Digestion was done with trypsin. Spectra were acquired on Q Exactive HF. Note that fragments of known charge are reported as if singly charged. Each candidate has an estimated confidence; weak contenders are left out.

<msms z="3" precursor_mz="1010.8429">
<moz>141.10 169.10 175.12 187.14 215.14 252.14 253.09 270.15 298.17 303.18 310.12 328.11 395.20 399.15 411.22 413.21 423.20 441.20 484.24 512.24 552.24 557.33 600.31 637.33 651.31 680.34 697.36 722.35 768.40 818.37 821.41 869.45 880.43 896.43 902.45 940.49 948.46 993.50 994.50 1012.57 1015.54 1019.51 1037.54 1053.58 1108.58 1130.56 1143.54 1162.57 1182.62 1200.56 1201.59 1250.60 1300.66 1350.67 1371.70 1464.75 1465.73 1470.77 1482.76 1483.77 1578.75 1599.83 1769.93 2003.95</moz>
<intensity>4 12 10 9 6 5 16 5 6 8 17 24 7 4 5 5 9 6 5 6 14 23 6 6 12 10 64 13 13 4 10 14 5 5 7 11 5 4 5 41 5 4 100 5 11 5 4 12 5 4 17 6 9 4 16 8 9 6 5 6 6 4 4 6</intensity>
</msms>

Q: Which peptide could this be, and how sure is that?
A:
1) TITVTTWHLEQTAPDDLAPATAPPAEQR (prob. 0.99)

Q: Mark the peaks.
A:
141.10 → internal-AP-CO
169.10 → internal-AP
175.12 → y1
187.14 → a2
215.14 → b2
252.14 → y4++
270.15 → internal-TAP
298.17 → b3-H2O
303.18 → y2
328.11 → internal-PDD
399.15 → internal-APDD
441.20 → internal-PDDL
512.24 → internal-PDDLA
600.31 → y5
680.34 → y6-NH3
697.36 → y6
768.40 → y7
869.45 → y8
896.43 → b16-H2O++
940.49 → b8
1037.54 → y10
1053.58 → b9
1108.58 → y11
1182.62 → b10
1464.75 → b13-H2O
1465.73 → b13-NH3
1482.76 → b13
1483.77 → b13 isotope

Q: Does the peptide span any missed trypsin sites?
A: None were missed.

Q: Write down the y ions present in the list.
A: y1, y2, y4, y5, y6, y7, y8, y10 and y11.

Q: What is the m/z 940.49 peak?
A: For m/z 940.49, the assignment is b8: the first 8 residues (TITVTTWH), charge 1+.

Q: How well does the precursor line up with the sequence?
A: Compared with the calculated m/z (1010.8438), the error amounts to -0.8 ppm.